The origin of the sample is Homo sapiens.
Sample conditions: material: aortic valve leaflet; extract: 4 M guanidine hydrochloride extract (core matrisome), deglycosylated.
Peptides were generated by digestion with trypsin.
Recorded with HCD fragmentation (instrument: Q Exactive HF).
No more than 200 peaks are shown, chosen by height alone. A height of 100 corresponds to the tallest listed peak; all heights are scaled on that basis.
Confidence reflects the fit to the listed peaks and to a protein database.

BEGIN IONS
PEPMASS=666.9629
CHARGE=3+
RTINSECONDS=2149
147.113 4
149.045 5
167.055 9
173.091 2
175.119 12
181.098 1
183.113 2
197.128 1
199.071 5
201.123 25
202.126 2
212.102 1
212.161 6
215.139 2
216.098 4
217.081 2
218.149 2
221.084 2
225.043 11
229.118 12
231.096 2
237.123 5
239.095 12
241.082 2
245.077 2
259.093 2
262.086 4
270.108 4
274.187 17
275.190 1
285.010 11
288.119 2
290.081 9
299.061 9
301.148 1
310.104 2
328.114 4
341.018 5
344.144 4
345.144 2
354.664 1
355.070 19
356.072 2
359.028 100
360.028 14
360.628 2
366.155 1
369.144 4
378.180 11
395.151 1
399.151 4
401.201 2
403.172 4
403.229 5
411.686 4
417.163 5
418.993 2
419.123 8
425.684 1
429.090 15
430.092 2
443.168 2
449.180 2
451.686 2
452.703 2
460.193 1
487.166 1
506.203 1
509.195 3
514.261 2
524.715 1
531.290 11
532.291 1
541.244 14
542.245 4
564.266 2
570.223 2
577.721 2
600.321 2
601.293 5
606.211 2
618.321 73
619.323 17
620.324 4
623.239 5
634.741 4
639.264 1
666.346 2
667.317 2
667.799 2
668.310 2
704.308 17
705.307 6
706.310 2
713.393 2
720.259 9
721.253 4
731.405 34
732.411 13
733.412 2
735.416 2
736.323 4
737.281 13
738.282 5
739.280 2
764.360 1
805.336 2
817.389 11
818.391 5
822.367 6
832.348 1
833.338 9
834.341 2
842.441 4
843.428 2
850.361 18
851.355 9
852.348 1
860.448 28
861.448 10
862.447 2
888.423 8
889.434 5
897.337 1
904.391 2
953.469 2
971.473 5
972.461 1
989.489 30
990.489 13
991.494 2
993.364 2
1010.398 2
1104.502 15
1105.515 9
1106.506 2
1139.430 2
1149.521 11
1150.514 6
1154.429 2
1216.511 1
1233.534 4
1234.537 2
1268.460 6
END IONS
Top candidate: NPC[Carbamidomethyl]HNGGLC[Carbamidomethyl]EEISQEVR (firm, 99%)
Mods: carbamidomethylation on C3 and carbamidomethylation on C9 | Share of listed intensity explained: 51% | Bond coverage: 13 of 16 | Protein's organism: Homo sapiens | Neutral mass: 1997.867 Da | Order taken from the database: N1-P2, C3-H4
What each peak is: y1 = 175.119 | int IS-H2O = 183.113 | int IS = 201.123 | int IS 13C = 202.126 | b2 = 212.102 | int SQ = 216.098 | int EV = 229.118 | int EE-CO = 231.096 | int EE-H2O = 241.082 | int EE = 259.093 | int C[Carbamidomethyl]E-CO = 262.086 | y2 = 274.187 | y2 13C = 275.190 | int C[Carbamidomethyl]E = 290.081 | y5-NH3++ = 301.148 | a3 = 344.144 | b7-NH3++ = 360.628 | int HNGG = 366.155 | b7++ = 369.144 | int PC[Carbamidomethyl]H = 395.151 | y3 = 403.229 | int C[Carbamidomethyl]EE = 419.123 | b8++ = 425.684 | b4 = 509.195 | y4-NH3 = 514.261 | y4 = 531.290 | y4 13C = 532.291 | b10++ = 570.223 | y5-NH3 = 601.293 | b5-NH3 = 606.211 | y5 = 618.321 | y5 13C = 619.323 | y5 13C2 = 620.324 | b5 = 623.239 | b11++ = 634.741 | y6-H2O = 713.393 | b7-NH3 = 720.259 | y6 = 731.405 | y6 13C = 732.411 | y6 13C2 = 733.412 | b7 = 737.281 | b7 13C = 738.282 | b7 13C2 = 739.280 | a8 = 822.367 | b8-H2O = 832.348 | b8-NH3 = 833.338 | b8-NH3 13C = 834.341 | y7-H2O = 842.441 | y7-NH3 = 843.428 | b8 = 850.361 | y7 = 860.448 | y7 13C = 861.448 | y7 13C2 = 862.447 | y8-H2O = 971.473 | y8-NH3 = 972.461 | y8 = 989.489 | y8 13C = 990.489 | y8 13C2 = 991.494 | b9-NH3 = 993.364 | b9 = 1010.398 | b10 = 1139.430 | y9 = 1149.521